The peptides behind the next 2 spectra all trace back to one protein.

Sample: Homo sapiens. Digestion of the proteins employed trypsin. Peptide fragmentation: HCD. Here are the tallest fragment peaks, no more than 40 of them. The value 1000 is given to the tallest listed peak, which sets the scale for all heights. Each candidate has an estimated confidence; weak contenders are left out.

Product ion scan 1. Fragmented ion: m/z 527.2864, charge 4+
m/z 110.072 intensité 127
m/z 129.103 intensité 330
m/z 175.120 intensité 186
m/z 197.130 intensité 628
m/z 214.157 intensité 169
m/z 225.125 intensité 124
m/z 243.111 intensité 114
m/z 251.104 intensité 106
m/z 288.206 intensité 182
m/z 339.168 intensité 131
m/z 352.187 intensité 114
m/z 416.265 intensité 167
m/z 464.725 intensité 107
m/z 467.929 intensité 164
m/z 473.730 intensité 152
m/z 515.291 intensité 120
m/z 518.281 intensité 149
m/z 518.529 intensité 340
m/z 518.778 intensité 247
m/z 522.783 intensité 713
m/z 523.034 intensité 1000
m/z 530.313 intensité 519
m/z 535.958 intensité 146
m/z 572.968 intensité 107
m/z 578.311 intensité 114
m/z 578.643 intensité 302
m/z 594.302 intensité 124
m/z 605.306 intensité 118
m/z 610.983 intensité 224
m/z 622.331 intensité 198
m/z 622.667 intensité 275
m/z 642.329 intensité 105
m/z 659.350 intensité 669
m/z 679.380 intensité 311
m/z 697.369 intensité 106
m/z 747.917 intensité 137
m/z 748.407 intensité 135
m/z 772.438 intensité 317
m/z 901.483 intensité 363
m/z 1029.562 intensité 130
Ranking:
1. QLNQQHSQIKEIENQLR [confident]
Peak assignments:
110.072: imm H
175.120: y1
214.157: a2
225.125: b2-NH3
243.111: int(NQ)
288.206: y2
339.168: b3-NH3
416.265: y3
473.730: b8-H2O++
515.291: y8++
522.783: parent-H2O++++
523.034: parent-NH3++++
530.313: y4
594.302: b5-H2O
622.331: y15+++
622.667: y15+++ isotope
642.329: y5-NH3
659.350: y5
679.380: y11++
747.917: y12++
772.438: y6
901.483: y7
1029.562: y8

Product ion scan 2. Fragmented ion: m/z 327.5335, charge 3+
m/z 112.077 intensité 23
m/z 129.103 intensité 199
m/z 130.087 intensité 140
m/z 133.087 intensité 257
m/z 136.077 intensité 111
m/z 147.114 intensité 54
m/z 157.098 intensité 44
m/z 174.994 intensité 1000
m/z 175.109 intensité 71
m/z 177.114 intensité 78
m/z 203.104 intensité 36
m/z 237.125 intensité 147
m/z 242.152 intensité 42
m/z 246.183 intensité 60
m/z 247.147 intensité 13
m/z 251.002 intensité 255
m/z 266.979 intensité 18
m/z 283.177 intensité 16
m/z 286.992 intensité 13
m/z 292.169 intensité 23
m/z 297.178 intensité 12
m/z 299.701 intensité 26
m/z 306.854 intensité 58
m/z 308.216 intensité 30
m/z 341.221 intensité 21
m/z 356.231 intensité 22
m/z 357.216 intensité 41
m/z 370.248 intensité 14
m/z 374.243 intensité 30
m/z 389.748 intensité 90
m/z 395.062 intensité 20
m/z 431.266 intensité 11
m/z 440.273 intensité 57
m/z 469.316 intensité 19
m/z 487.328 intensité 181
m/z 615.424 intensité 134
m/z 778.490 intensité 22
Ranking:
1. TTYKLQVK [confident]
Peak assignments:
129.103: y1-H2O
130.087: y1-NH3
136.077: imm Y
147.114: y1
175.109: a2
203.104: b2
246.183: y2
299.701: y5-NH3++
308.216: y5++
341.221: int(LQV)
356.231: y3-H2O
357.216: y3-NH3
370.248: int(KLQ)
374.243: y3
389.748: y6++
431.266: y7-H2O++
440.273: y7++
469.316: y4-H2O
487.328: y4
615.424: y5
778.490: y6

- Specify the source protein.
  Angiopoietin-related protein 3 (ANGPTL3, Q9Y5C1).

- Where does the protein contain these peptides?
  TTYKLQVK (102-109), QLNQQHSQIKEIENQLR (188-204).

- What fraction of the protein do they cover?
  5% coverage, from 25 of 460 residues.